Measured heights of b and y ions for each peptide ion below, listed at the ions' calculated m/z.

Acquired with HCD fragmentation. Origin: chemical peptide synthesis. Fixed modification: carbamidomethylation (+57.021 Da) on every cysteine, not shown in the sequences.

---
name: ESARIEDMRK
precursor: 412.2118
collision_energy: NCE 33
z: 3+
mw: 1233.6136
peak_mz: [147.1128,217.6308,275.1443,303.2139,434.2544,444.2201,474.2582,509.7768,544.7613,549.2814,553.2928,678.3239,791.4080]
intensity: [296,462,55,166,999,37,111,351,111,537,370,314,130]
ion: ["y1","y3²⁺","y4²⁺","y2","y3","b4","y7²⁺","y8²⁺","b9²⁺","y4","y9²⁺","y5","y6"]

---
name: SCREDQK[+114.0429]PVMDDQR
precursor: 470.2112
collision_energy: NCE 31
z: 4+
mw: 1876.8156
peak_mz: [175.1190,248.0699,267.1194,303.1775,324.6239,332.6396,340.1505,372.5015,388.6532,404.1711,405.5243,418.2045,430.7002,509.7222,533.2314,544.2582,551.7691,607.7828,648.2406,664.2719,673.3119,763.3403,776.2992,860.3931,1018.4371]
intensity: [100,30,30,949,70,40,10,20,50,40,10,330,80,170,999,30,50,240,200,649,20,90,230,170,110]
ion: ["y1","b2","y4²⁺","y2","b5²⁺","y5²⁺","b7³⁺","b8³⁺","b6²⁺","b3","b9³⁺","y3","y7²⁺","b7²⁺","y4","y12³⁺","y8²⁺","b9²⁺","b5","y5","y10²⁺","y6","b6","y7","b7"]

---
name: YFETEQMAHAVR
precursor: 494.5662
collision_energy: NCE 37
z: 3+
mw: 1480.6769
peak_mz: [175.1190,241.6453,274.1874,277.1639,311.1390,342.6841,345.2245,406.7134,440.1816,471.2347,482.2834,521.7585,553.3205,586.2798,670.2719,684.3610,812.4196,941.4622,1042.5099,1171.5525]
intensity: [509,190,230,80,150,70,619,40,10,40,829,120,999,30,10,809,559,260,210,20]
ion: ["y1","y4²⁺","y2","y5²⁺","b2","y6²⁺","y3","y7²⁺","b3","y8²⁺","y4","y9²⁺","y5","y10²⁺","b5","y6","y7","y8","y9","y10"]

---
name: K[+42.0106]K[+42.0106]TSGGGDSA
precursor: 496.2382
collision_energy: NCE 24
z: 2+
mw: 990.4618
peak_mz: [177.0870,322.1741,341.2183,350.6848,408.1983,442.2660,451.7143,529.2980,586.3195,643.3409,700.3624,815.3893]
intensity: [639,60,230,130,240,160,470,60,140,220,280,999]
ion: ["y2","b6²⁺","b2","b7²⁺","b8²⁺","b3","b9²⁺","b4","b5","b6","b7","b8"]

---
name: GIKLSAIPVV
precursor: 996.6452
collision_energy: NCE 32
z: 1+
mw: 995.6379
peak_mz: [171.1128,299.2078,314.2074,412.2918,427.2915,499.3239,570.3610,683.4450,780.4978,826.5397,879.5662]
intensity: [30,80,200,320,60,120,789,999,40,20,50]
ion: ["b2","b3","y3","b4","y4","b5","b6","b7","b8","y8","b9"]